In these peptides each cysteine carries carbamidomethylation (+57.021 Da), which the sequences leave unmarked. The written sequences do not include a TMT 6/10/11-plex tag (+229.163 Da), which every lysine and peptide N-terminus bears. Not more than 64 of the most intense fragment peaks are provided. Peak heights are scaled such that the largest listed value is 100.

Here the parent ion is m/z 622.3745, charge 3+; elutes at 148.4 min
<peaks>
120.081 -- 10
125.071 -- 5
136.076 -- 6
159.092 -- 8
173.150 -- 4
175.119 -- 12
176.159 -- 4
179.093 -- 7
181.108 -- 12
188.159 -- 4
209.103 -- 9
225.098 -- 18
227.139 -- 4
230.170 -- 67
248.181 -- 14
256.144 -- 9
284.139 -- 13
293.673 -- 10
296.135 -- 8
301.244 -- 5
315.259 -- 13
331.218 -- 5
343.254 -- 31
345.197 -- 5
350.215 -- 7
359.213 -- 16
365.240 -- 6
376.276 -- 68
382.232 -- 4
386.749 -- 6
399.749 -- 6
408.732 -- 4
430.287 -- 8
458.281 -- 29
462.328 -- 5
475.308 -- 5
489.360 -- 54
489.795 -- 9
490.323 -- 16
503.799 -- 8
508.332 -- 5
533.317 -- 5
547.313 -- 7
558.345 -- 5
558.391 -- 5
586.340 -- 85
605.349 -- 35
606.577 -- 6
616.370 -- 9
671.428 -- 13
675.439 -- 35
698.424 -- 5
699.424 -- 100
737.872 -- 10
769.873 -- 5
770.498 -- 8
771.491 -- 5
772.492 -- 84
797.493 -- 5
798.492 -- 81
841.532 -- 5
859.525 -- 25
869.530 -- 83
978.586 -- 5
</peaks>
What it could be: {"EVQLVAHSPWLK": 0.99}
Formula: C82[13C]8H143N19[15N]2O21
Calculated mass: 1864.0976 Da
Explained intensity: 75%
Backbone bonds with an ion: 11 of 11
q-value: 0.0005
Measured neutral mass: 1864.102 Da
Termini: one end was not made by the enzyme
Residues whose order the peaks leave open: none
Peak labels:
699.42 b4
586.34 b3
772.49 y4
869.53 b6
798.49 b5
376.28 y1
230.17 tag ion
489.36 y2
675.44 y3
458.28 b2
859.53 y5
225.10 int(HS)
359.21 b1
284.14 int(PW)
671.43 a4
181.11 int(AH-CO)
256.14 int(PW-CO)
209.10 int(AH)
616.37 prec-H2O(3+)
770.50 a5
296.14 int(AHS)
430.29 a2
159.09 W immonium
503.80 b7(2+)
547.31 b8(2+)
386.75 y4(2+)
558.35 a3
841.53 a6
331.22 a1

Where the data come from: The sample was taken from Homo sapiens. Conditions of this sample: material: lung tissue; clinical group: never-smoker lung adenocarcinoma without EGFR or ALK alteration; extract: tryptic peptides, high-pH reversed-phase fraction, global proteome; fraction: 13. The digest was prepared with trypsin. Peptides were fragmented with HCD and the spectra were recorded on Q Exactive.